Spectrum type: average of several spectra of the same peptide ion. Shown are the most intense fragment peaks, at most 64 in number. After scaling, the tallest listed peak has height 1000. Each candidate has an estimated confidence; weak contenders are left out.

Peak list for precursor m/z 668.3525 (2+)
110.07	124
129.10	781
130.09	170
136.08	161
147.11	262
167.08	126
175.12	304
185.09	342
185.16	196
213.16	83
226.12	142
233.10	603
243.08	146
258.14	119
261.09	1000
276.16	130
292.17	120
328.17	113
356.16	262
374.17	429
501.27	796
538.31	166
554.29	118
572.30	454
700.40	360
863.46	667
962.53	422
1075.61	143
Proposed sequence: EMIVYKAPQEK
Estimated confidence: almost certain, 99%
Modified residues: none; Formula: C60H98N14O18S; Intensity explained: 88%; Bond coverage: 8 of 10; Residues whose order the peaks leave open: E1-M2, P8-Q9
Peak annotations:
129.10: y1-H2O
130.09: y1-NH3
136.08: immonium Y
147.11: y1
185.16: int(IV-CO)
213.16: int(IV)
226.12: int(PQ)
233.10: a2
243.08: b2-H2O
258.14: y2-H2O
261.09: b2
276.16: y2
292.17: int(YK)
356.16: b3-H2O
374.17: b3
501.27: y4
538.31: y9++
554.29: y5-H2O
572.30: y5
700.40: y6
863.46: y7
962.53: y8
1075.61: y9

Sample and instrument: Taxonomy: Escherichia coli. Peptides were fragmented with HCD.